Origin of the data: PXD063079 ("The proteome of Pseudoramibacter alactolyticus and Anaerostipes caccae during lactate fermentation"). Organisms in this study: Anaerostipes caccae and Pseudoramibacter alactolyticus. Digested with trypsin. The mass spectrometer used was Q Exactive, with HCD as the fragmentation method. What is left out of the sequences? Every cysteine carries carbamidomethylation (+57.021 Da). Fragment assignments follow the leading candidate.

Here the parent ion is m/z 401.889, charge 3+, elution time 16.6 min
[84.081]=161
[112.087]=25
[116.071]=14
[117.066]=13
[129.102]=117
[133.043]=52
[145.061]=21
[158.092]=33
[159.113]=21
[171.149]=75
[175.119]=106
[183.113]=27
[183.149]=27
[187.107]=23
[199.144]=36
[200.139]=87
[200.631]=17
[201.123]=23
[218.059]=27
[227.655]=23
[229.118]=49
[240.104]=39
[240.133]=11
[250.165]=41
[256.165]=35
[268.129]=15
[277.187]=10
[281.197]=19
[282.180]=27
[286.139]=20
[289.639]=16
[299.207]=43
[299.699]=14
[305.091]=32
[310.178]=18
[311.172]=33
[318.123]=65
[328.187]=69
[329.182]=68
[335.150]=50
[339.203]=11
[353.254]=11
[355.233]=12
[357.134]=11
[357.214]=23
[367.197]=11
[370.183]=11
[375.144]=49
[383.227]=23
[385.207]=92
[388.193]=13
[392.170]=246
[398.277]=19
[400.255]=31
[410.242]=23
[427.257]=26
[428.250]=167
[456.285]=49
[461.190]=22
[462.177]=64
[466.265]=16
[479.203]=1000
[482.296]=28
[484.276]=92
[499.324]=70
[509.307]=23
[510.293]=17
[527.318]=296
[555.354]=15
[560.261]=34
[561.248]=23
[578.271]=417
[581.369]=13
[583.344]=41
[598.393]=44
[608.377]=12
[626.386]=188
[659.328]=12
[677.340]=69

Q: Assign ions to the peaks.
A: imm K-NH3 at 84.081 | imm R-NH3 at 112.087 | int. SG-CO at 117.066 | imm C(cam) at 133.043 | int. SG at 145.061 | y1-NH3 at 158.092 | int. VS-CO at 159.113 | int. VV-CO at 171.149 | y1 at 175.119 | b2-NH3 at 183.113 | int. VS at 187.107 | int. VV at 199.144 | b2 at 200.139 | int. EV-CO at 201.123 | int. GC at 218.059 | int. EV at 229.118 | y4++ at 240.104 | y5++ at 289.639 | int. SGC at 305.091 | int. EVV-H2O at 310.178 | b3-H2O at 311.172 | y2-NH3 at 318.123 | int. EVV at 328.187 | b3 at 329.182 | y2 at 335.150 | int. KEV-H2O at 339.203 | int. KEV at 357.214 | y3-NH3 at 375.144 | y3 at 392.170 | a4 at 400.255 | b4-H2O at 410.242 | int. EVVV at 427.257 | b4 at 428.250 | int. KEVV at 456.285 | y4-H2O at 461.190 | y4-NH3 at 462.177 | y4 at 479.203 | a5 at 499.324 | b5-H2O at 509.307 | b5-NH3 at 510.293 | b5 at 527.318 | y5-H2O at 560.261 | y5-NH3 at 561.248 | y5 at 578.271 | a6 at 598.393 | b6-H2O at 608.377 | b6 at 626.386 | y6-H2O at 659.328 | y6 at 677.340

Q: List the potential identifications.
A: AKEVVVVSGCR - confident

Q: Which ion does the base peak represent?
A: What appears at m/z 479.203 is y4, namely the last 4 residues (SGCR), charge 1+.

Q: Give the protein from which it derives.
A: Acetyl-CoA acetyltransferase (HMP0721_1667, E6MHW2, Pseudoramibacter alactolyticus), residues 7 to 17.

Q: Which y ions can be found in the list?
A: y1, y2, y3, y4, y5 and y6.